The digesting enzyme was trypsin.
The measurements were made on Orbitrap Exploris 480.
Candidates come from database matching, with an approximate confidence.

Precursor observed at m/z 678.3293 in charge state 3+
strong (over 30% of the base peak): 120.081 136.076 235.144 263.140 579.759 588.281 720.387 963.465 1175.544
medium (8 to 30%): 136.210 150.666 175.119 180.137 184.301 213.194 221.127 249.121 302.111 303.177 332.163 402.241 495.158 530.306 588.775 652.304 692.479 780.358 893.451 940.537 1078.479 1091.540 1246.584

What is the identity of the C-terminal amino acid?
The residue is arginine (R).

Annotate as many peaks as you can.
  136.08 immonium Y
  235.14 a2
  1175.54 y9
  263.14 b2
  588.28 y9²⁺
  720.39 y5
  963.47 y7
  120.08 immonium F
  579.76 y9-NH3²⁺
  175.12 y1
  221.13 internal TF-CO
  530.31 y4
  1246.58 y10
  303.18 y2
  402.24 y3
  1078.48 y8
  249.12 internal TF

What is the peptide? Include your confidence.
YVYLTFAPDNEW[+3.9949]QVQR
Confidence in the match: probable

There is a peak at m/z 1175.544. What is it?
Ion y9 is the peak at m/z 1175.544: the last 9 residues (PDNEWQVQR), charge 1+.

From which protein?
Mannosyl-oligosaccharide alpha-1,2-mannosidase 1B (mns1B, Q2ULB2, Aspergillus oryzae), residues 476 to 491.

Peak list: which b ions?
b2.